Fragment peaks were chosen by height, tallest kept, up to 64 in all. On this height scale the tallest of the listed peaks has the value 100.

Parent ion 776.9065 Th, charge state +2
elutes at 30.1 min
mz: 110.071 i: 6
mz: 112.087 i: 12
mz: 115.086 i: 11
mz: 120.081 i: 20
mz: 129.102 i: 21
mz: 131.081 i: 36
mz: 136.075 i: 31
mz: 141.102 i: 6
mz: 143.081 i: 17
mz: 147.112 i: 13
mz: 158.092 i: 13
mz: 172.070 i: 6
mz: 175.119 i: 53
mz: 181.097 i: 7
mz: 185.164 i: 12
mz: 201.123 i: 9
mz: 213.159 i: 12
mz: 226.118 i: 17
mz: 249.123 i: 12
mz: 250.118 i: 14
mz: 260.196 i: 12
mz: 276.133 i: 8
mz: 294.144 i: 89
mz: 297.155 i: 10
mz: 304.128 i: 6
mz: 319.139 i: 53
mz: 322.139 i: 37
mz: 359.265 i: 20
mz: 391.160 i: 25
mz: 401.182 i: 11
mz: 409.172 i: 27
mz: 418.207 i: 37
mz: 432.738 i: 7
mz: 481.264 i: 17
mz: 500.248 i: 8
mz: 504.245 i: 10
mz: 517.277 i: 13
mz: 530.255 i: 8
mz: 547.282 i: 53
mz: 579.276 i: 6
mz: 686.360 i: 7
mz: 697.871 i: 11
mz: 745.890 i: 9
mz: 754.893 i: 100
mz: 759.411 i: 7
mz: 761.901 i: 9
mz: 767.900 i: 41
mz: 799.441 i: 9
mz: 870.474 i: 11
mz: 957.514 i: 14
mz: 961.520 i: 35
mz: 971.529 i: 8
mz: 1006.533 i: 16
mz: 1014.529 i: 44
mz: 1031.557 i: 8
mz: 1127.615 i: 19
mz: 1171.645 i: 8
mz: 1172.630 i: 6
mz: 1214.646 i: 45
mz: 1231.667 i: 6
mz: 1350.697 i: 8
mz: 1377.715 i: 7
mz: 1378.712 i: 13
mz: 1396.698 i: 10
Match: [Carbamidomethyl]-TYSLGSALRPSTSR (prob. 90%)
Calculated mass: 1551.8005 Da
Intensity explained: 53%
Cleavages seen: 7 of 13
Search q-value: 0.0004
Protein's organism: Homo sapiens
Measured neutral mass: 1551.798 Da
Order taken from the database: S6-R9, P10-S13
Peak annotations: 112.087 [Imm-R-NH3] | 131.081 [a1] | 136.075 [Imm-Y] | 158.092 [y1-NH3] | 175.119 [y1] | 201.123 [int. SL] | 294.144 [a2] | 304.128 [b2-H2O] | 322.139 [b2] | 391.160 [b3-H2O] | 409.172 [b3] | 504.245 [b4-H2O] | 530.255 [y5-NH3] | 547.282 [y5] | 579.276 [b5] | 686.360 [y6-NH3] | 697.871 [y13²⁺] | 767.900 [precursor-H2O²⁺] | 799.441 [y7-NH3] | 870.474 [y8-NH3] | 957.514 [y9-NH3] | 1006.533 [b9] | 1014.529 [y10-NH3] | 1031.557 [y10] | 1127.615 [y11-NH3] | 1214.646 [y12-NH3] | 1231.667 [y12] | 1377.715 [y13-NH3]

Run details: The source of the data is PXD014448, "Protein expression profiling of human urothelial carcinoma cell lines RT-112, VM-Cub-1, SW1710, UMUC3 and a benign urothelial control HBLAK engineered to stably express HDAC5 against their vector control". Sampled organism(s): Homo sapiens. Recorded for this sample: strain: SW1710; material: cultured cells; genotype: HDAC5 overexpression (lentiviral); health: urothelial carcinoma; medium: DMEM GlutaMAX with 10% fetal calf serum. Protease: trypsin. Instrument = Q Exactive; fragmentation = HCD.